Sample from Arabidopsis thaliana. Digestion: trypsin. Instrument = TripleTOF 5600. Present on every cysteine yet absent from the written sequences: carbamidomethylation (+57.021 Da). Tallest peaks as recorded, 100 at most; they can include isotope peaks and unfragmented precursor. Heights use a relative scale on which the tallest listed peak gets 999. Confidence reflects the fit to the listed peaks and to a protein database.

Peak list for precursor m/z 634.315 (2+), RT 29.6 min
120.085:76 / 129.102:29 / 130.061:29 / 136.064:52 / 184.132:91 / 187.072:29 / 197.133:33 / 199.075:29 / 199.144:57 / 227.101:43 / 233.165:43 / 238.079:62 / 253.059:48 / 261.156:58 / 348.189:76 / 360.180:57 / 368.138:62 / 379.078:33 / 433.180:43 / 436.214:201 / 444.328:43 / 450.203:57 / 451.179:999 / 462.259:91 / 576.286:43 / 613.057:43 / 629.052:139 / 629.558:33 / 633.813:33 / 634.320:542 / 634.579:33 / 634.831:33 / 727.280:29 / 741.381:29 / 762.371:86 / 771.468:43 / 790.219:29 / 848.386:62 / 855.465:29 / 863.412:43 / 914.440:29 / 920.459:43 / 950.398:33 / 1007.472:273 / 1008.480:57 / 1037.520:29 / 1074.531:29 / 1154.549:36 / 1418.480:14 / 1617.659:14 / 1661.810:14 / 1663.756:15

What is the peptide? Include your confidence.
IFGSTGEDISGGK 0.99

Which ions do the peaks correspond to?
  129.102 y1-H2O
  233.165 a2
  261.156 b2
  348.189 y4
  762.371 y8
  863.412 y9
  1007.472 b10
  1008.480 b10 iso1
  1154.549 y12